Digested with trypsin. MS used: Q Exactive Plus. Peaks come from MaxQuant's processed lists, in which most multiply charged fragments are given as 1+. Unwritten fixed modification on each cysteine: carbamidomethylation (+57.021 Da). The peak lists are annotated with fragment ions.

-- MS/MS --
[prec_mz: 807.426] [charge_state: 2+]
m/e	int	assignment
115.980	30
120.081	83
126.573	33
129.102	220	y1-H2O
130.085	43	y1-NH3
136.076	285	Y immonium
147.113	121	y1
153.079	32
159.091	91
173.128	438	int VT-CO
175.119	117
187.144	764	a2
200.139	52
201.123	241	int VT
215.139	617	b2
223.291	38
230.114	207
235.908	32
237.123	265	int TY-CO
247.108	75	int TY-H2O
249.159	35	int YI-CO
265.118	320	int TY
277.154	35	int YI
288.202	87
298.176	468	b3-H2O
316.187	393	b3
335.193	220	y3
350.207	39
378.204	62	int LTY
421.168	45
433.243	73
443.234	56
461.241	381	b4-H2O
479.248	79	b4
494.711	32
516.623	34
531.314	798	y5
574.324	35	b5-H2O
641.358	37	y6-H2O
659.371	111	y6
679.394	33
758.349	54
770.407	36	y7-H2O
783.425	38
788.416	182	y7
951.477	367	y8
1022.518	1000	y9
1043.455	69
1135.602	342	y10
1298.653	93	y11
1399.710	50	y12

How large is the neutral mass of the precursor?
The neutral mass is 1612.837 Da, from (m/z − 1.00728) × 2.

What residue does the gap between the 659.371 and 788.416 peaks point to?
The distance between the peaks is 129.045, which fits the residue mass of glutamate (E), 129.043.

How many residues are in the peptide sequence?
A total of 14 residues.

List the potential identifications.
TLTYIAYEQPVTSK - 99%

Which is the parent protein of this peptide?
SMC-Scp complex subunit ScpB (NVIE_006990, A0A060HP20), residues 98 to 111.